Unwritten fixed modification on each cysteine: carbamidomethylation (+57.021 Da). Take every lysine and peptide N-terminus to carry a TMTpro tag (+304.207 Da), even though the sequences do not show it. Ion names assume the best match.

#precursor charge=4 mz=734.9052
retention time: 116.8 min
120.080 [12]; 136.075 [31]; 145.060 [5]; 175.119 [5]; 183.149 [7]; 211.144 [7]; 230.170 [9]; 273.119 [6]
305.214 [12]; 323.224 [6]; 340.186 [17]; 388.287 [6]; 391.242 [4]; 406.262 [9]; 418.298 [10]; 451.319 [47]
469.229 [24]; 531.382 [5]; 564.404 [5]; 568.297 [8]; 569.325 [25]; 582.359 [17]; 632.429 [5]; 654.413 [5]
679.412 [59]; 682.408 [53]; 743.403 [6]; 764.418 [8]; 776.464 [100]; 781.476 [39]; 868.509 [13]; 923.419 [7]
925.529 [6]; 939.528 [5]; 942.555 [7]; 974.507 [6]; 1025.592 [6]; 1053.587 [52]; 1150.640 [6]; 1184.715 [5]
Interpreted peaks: 776.46 (y4), 679.41 (y3), 682.41 (b3), 1053.59 (b7), 451.32 (y1), 781.48 (b4), 136.08 (imm Y), 569.33 (b2), 469.23 (internal PLEE), 582.36 (y2), 340.19 (internal PLE), 868.51 (b5), 305.21 (whole tag), 406.26 (b1), 568.30 (internal PLEEV), 183.15 (internal PL-CO), 211.14 (internal PL), 273.12 (internal SGQ), 925.53 (b6), 1025.59 (a7), 1150.64 (b8), 654.41 (a3), 939.53 (y5), 145.06 (internal SG)
Peptide: TYLVSGQPLEEVITYYPPMK (prob. 99%)
Elemental formula: C125[13C]14H216N24[15N]4O38S | Precursor mass error: +0.5 ppm | Matched intensity: 84% | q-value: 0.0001 | Measured neutral mass: 2935.592 Da

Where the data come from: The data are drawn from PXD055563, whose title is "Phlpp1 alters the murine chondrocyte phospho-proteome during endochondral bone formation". Derived from Mus musculus. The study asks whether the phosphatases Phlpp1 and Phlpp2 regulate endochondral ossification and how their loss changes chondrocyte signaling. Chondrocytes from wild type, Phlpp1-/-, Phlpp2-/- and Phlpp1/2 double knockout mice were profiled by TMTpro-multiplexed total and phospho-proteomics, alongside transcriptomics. Experimental condition: material: chondrocytes; extract: total protein (unenriched); fraction: 12. enzyme=trypsin. Acquisition instrument: Orbitrap Fusion Lumos.